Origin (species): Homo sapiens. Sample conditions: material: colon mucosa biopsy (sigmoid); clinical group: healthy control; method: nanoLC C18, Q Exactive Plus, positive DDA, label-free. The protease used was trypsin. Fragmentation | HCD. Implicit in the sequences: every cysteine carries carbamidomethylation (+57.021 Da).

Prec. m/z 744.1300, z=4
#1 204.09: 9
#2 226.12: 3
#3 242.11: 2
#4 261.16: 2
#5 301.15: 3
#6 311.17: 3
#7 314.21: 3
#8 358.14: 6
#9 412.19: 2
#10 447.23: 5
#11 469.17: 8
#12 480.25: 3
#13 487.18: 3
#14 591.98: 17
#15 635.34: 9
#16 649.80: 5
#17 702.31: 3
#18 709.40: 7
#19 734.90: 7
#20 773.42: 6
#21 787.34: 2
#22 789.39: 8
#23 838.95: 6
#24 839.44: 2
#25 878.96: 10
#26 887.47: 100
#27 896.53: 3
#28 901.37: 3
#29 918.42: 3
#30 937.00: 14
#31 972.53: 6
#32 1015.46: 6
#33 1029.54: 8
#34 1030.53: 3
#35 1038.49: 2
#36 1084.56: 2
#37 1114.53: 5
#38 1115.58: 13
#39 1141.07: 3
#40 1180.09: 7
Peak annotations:
m/z 896.53: y8
m/z 709.40: y12 2+
m/z 773.42: y13 2+ +Q
m/z 838.95: y14 2+ +M
m/z 887.47: y15 2+ +P
m/z 591.98: y15 3+
m/z 937.00: y16 2+ +V
m/z 972.53: y17 2+ +A
m/z 1029.54: y18 2+ +N
m/z 1115.58: y20 2+ +GD
m/z 1180.09: y21 2+ +E
m/z 314.21: b3 +SLL
m/z 878.96: y15-NH3 2+
m/z 226.12: int(QP)
m/z 358.14: int(GDNA)
Suggested sequence: SLLSN(deam)VEGDNAVPMQHNNRPTQPLKGR
P(correct): 75%
Not ruled out: SLLSNVEGDNAVPMQHNNRPTQPLKGR as its M+1 isotope [15%]
Protein match: Carbonic anhydrase 1 (CA1, P00915)
Organism: Homo sapiens
Observed mass: 2972.491 Da